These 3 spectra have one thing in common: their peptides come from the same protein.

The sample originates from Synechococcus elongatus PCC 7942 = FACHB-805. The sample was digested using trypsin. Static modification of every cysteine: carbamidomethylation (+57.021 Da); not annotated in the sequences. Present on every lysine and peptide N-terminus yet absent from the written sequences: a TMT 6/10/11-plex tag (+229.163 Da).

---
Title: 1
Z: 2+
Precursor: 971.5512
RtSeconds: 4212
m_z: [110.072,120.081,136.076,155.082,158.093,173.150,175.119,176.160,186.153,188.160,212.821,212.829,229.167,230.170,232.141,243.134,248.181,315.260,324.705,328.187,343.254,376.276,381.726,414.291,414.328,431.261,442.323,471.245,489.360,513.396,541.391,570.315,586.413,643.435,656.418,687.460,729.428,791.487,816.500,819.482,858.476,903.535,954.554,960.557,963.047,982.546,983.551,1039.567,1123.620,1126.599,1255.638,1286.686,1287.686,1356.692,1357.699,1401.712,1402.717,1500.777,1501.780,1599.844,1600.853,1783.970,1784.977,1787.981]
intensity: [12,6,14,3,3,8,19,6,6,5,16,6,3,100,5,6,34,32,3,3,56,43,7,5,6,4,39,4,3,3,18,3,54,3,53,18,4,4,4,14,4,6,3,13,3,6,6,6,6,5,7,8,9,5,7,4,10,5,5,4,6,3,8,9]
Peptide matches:
1. IVVDYYGSETPLK	0.99
Marked peaks:
  376.276 y1
  489.360 y2
  586.413 y3
  687.460 y4
  816.500 y5
  903.535 y6
  960.557 y7
  1123.620 y8
  1286.686 y9
  1401.712 y10
  1500.777 y11
  1599.844 y12
  343.254 b1
  442.323 b2
  541.391 b3
  656.418 b4
  819.482 b5
  982.546 b6
  1039.567 b7
  1126.599 b8
  1255.638 b9
  1356.692 b10
  315.260 a1
  414.328 a2
  513.396 a3
  791.487 a5
  954.554 a6
  136.076 Y immonium
  230.170 intact tag
  983.551 b6 13C
  1287.686 y9 13C
  1357.699 b10 13C
  1501.780 y11 13C
  1600.853 y12 13C

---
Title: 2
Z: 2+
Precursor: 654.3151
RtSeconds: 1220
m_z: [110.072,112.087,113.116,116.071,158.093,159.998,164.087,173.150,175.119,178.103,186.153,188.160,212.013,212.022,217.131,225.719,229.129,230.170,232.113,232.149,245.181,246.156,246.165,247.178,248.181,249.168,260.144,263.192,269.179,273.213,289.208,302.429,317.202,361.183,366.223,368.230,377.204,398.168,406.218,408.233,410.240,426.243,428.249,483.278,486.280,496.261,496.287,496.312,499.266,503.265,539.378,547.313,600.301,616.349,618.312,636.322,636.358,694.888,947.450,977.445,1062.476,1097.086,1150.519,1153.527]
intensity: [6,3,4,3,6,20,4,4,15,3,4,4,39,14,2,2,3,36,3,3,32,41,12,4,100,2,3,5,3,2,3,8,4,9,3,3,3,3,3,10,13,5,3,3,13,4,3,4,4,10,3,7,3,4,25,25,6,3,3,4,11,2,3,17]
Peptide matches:
1. SGEISEDDAR	0.99
Marked peaks:
  175.119 y1
  246.156 y2
  361.183 y3
  317.202 b1
  503.265 b3
  616.349 b4
  947.450 b7
  1062.476 b8
  158.093 y1-NH3
  229.129 y2-NH3
  289.208 a1
  112.087 R-NH3 immonium
  230.170 intact tag

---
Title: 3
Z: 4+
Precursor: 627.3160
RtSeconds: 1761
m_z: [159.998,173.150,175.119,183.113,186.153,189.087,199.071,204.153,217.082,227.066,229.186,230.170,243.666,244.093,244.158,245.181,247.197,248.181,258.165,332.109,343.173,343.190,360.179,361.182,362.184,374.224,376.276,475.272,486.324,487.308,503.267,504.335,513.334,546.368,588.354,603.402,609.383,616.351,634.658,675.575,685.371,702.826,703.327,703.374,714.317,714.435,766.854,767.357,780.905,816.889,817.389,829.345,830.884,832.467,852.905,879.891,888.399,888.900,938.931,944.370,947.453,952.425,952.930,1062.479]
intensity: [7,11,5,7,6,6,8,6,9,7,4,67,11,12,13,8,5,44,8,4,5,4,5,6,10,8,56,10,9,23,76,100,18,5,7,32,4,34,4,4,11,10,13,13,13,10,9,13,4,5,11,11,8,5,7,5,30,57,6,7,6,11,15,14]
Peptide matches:
1. SGEISEDDARDQQDQVQK	0.99
Marked peaks:
  376.276 y1
  504.335 y2
  603.402 y3
  374.224 b2
  503.267 b3
  616.351 b4
  947.453 b7
  1062.479 b8
  702.826 b11^2+
  766.854 b12^2+
  830.884 b13^2+
  888.399 b14^2+
  952.425 b15^2+
  486.324 y2-H2O
  487.308 y2-NH3
  244.158 y2-NH3^2+
  714.435 y4-NH3
  685.371 b5-H2O
  879.891 b14-NH3^2+
  475.272 a3
  588.354 a4
  189.087 SE-CO internal
  199.071 SE-H2O internal
  217.082 SE internal
  244.093 DQ internal
  332.109 SED internal
  343.173 DAR internal
  230.170 intact tag
  703.327 b11^2+ 13C
  767.357 b12^2+ 13C
  888.900 b14^2+ 13C
  952.930 b15^2+ 13C

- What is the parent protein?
  Ribosome-recycling factor (frr, Q31QY0).

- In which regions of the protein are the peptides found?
  IVVDYYGSETPLK (37-49), SGEISEDDAR (142-151), SGEISEDDARDQQDQVQK (142-159).

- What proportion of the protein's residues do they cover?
  Coverage 17% (31/182 residues).